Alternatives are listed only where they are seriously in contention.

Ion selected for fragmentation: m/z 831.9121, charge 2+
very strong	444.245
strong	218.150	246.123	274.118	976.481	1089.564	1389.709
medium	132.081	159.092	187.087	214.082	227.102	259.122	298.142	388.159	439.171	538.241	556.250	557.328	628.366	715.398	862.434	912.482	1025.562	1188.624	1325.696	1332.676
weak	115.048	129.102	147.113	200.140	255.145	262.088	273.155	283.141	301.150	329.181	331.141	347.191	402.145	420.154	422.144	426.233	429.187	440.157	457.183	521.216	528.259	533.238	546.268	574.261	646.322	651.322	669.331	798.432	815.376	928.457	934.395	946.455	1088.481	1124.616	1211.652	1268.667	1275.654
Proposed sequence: SWGGSVINM[Oxidation]SALPEAK (high, 99%)
Modified residues: oxidation on M9
Molecular formula: C72H115N19O24S
Precursor mass error: +0.8 ppm
Backbone bonds with an ion: 14 of 15
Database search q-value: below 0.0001
Protein match: S-methyl-5'-thioadenosine phosphorylase (SMACR_06132, A0A8S8ZEG2)
Protein's organism: Sordaria macrospora
Precursor neutral mass: 1661.810 Da
Ions assigned: 444.245 (y4); 976.481 (y9); 1089.564 (y10); 246.123 (a2); 1389.709 (y14); 218.150 (y2); 274.118 (b2); 557.328 (y5); 1325.696 (y14-CH4SO); 912.482 (y9-CH4SO); 715.398 (y7); 1025.562 (y10-CH4SO); 862.434 (y8); 556.250 (b6-H2O); 1188.624 (y11); 388.159 (b4); 1332.676 (y13); 159.092 (immonium W); 227.102 (int PE); 628.366 (y6); 1275.654 (y12); 798.432 (y8-CH4SO); 457.183 (b5-H2O); 574.261 (b6); 420.154 (int NM[Oxidation]SA); 147.113 (y1); 301.150 (int GGSV); 329.181 (y3-H2O); 546.268 (a6); 426.233 (y4-H2O); 129.102 (y1-H2O); 669.331 (b7-H2O); 200.140 (y2-H2O); 347.191 (y3); 331.141 (b3); 1088.481 (b11-H2O); 262.088 (int NM[Oxidation])

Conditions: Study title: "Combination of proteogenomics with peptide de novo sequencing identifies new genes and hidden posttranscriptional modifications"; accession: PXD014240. This one is from Sordaria macrospora. Conditions of this sample: strain: R19027 (wild type); genotype: wild type; genome: PRJNA391581; material: mycelium; time: 7 days; medium: BMM liquid medium; method: trypsin digestion, pH 8. Digest: trypsin.